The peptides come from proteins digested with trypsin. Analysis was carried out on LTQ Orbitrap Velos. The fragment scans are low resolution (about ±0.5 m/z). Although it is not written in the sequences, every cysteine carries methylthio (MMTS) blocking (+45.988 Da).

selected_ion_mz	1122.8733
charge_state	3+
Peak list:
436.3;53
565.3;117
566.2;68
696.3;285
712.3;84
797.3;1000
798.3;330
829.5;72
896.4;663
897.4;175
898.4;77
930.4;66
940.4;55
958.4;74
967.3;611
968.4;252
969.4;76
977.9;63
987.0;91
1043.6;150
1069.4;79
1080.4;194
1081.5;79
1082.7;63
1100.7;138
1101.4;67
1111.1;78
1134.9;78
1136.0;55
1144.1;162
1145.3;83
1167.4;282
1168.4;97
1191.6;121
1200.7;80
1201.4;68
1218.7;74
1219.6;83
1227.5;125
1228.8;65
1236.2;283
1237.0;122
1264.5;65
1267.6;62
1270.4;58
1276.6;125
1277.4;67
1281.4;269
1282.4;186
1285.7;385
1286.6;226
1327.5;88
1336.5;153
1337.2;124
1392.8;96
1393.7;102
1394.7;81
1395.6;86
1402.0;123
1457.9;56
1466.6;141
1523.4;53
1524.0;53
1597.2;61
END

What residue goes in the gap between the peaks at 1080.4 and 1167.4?
A residue mass of 87.0, that of serine (S), matches the observed gap of 87.0.

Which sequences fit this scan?
1. EKMDLIDLEDDQIDAEVLNSLAVTMENFR | high, 99%

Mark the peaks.
y4 565.3 | y5 696.3 | y6 797.3 | y7 896.4 | y8 967.3 | y9 1080.4 | y10 1167.4 | y11 1281.4 | b8 958.4 | b17 2+ 987.0 | b18 2+ 1043.6 | b19 2+ 1100.7 | b20 2+ 1144.1 | b21 2+ 1200.7 | b22 2+ 1236.2 | b23 2+ 1285.7 | b24 2+ 1336.5 | b25 2+ 1402.0 | b26 2+ 1466.6 | b27 2+ 1523.4 | y11-NH3 1264.5 | b6-H2O 712.3 | b8-H2O 940.4 | b9-H2O 1069.4 | b17-H2O 2+ 977.9 | b20-H2O 2+ 1134.9 | b21-H2O 2+ 1191.6 | b23-H2O 2+ 1276.6 | b25-H2O 2+ 1392.8 | a8 930.4 | b22-NH3 2+ or b22-H2O 2+ 1227.5 | b24-NH3 2+ or b24-H2O 2+ 1327.5 | y6 iso1 798.3 | y7 iso1 897.4 | y8 iso1 968.4 | y9 iso1 1081.5 | y10 iso1 1168.4 | y11 iso1 1282.4